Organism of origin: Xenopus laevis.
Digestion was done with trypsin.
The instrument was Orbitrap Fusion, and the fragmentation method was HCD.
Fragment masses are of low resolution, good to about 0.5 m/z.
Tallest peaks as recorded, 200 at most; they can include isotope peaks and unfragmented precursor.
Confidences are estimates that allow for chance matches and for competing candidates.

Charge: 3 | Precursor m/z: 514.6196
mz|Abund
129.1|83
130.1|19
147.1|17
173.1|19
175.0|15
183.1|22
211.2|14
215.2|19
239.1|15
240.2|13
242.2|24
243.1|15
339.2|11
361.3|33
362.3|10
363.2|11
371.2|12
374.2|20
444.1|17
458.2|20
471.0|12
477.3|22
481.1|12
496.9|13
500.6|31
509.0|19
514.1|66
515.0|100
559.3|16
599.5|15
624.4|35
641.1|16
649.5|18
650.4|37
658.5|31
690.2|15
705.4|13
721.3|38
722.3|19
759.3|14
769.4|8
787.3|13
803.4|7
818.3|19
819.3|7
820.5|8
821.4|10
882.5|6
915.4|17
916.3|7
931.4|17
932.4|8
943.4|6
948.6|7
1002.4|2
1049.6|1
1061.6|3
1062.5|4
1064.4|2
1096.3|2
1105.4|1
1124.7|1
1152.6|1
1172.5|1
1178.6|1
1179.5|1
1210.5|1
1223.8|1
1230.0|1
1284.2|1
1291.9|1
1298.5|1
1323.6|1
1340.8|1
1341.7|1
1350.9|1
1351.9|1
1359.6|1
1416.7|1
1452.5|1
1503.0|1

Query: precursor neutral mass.
1540.837 Da, which is the difference m/z − 1.00728 multiplied by 3.

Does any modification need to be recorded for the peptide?
Nope.

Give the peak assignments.
* 175.0 = y1 +R
* 374.2 = y4 +AAG
* 624.4 = y6 +SY
* 721.3 = y7 +P
* 361.3 = y7++
* 820.5 = y8 +V
* 948.6 = y9 +K
* 1061.6 = y10 +I
* 650.4 = y12++ +TH
* 477.3 = y13+++ +E
* 481.1 = b4
* 821.4 = b7 +IKV
* 931.4 = y9-NH3
* 705.4 = b6-NH3
* 215.2 = a2 or y2-NH3
* 932.4 = y9-NH3 iso1

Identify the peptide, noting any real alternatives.
1) LETHIKVPSYAAGR: 0.99

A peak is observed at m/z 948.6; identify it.
The peak at m/z 948.6 is assigned to y9, which represents the last 9 residues (KVPSYAAGR), charge 1+.

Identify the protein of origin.
Insulin-like growth factor 2 mRNA-binding protein 3-A (igf2bp3-a, O73932), residues 501 to 514; it is shared, with other genes numbering 1.

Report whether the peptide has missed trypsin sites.
Cleavage was missed after K6, for a total of 1.

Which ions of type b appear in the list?
b4 and b7.